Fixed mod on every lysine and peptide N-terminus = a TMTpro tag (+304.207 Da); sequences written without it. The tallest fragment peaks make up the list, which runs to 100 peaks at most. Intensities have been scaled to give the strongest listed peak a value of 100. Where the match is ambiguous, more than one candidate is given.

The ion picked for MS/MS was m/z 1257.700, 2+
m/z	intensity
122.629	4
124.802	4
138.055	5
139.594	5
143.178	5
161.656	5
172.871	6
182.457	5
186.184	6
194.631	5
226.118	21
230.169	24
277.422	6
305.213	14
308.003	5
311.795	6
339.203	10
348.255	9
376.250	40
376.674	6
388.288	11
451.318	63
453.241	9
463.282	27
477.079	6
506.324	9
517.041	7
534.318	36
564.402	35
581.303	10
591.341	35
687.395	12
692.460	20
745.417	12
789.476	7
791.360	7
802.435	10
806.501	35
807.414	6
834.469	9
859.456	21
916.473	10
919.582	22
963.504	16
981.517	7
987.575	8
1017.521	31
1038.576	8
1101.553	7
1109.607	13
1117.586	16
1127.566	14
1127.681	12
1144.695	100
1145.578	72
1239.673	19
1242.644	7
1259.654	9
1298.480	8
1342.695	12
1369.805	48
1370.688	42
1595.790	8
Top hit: ASAGPGGGGTQPQPQLNQLK
Certainty: 0.99
Elemental formula: C96[13C]14H182N28[15N]4O34 | Matched intensity: 77% | Protein match: Probable ATP-dependent RNA helicase DDX6 (Ddx6, P54823) | Species: Mus musculus | Neutral mass: 2513.385 Da | Order not fixed by the main ion series: P5-G6, P14-Q15
Ion assignments:
y7: 1144.695
b11: 1145.578
y1: 451.318
y9: 1369.805
b13: 1370.688
b1: 376.250
b3: 534.318
b4: 591.341
y4: 806.501
y2: 564.402
b10: 1017.521
b2: 463.282
y5: 919.582
b8: 859.456
int QP: 226.118
y3: 692.460
a11: 1117.586
intact tag: 305.213
b11-H2O: 1127.566
a13: 1342.695
b6: 745.417
y7-NH3: 1127.681
int PQL: 339.203
b7: 802.435
b9: 916.473
int PQLNQ: 581.303
int PQLN: 453.241
a3: 506.324
a1: 348.255
b15: 1595.790
b12: 1242.644
y4-NH3: 789.476

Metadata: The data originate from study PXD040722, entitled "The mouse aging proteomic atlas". The sample originates from Mus musculus. Conditions of this sample: strain: C57BL/6J; genotype: wild type; mixed in run: ages 6, 15, 24 and 30 months. Enzyme used for proteolysis: trypsin. The mass spectrometer was Orbitrap Fusion Lumos.